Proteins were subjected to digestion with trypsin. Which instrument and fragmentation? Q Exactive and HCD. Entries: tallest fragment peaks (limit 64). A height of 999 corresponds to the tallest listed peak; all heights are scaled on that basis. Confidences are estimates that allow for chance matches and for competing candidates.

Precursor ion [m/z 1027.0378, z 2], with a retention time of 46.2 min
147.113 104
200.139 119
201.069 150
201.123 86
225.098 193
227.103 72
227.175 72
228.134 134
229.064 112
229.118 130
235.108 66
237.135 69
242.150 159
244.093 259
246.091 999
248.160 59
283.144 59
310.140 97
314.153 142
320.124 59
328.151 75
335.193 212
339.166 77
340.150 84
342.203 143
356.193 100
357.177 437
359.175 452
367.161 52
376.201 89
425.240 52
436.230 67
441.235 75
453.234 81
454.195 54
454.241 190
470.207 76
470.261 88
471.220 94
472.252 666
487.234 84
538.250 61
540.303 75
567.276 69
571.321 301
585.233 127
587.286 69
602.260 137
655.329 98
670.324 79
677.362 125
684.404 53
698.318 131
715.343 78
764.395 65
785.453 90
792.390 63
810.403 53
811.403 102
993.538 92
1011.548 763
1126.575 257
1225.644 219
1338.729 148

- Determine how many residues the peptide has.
  Residues: 18.

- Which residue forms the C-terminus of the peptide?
  That is lysine (K).

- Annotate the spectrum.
  147.11 -> y(1), 248.16 -> y(2), 335.19 -> y(3), 472.25 -> y(4), 571.32 -> y(5), 684.40 -> y(6), 785.45 -> y(7), 1011.55 -> y(9), 1126.58 -> y(10), 1225.64 -> y(11), 1338.73 -> y(12), 246.09 -> b(2), 359.18 -> b(3), 487.23 -> b(4), 602.26 -> b(5), 715.34 -> b(6), 454.24 -> y(4)-H2O, 993.54 -> y(9)-H2O, 229.06 -> b(2)-NH3, 470.21 -> b(4)-NH3, 585.23 -> b(5)-NH3, 698.32 -> b(6)-NH3, 811.40 -> b(7)-NH3, 200.14 -> int(NL-CO), 201.12 -> int(DL-CO), 225.10 -> int(HS), 227.10 -> int(PE), 227.18 -> int(LL), 228.13 -> int(NL), 229.12 -> int(DL), 237.14 -> int(VH), 242.15 -> int(LQ), 244.09 -> int(QD), 310.14 -> int(PET-H2O), 328.15 -> int(PET), 342.20 -> int(DLL), 356.19 -> int(NLQ), 357.18 -> int(LQD), 425.24 -> int(LVDP), 441.24 -> int(PETI), 470.26 -> int(LQDL), 471.22 -> int(NLQD), 540.30 -> int(PETIV), 677.36 -> int(PETIVH)

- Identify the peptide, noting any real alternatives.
  MNLQDLLVDPETIVHSTK
Assignment confidence: high, 99%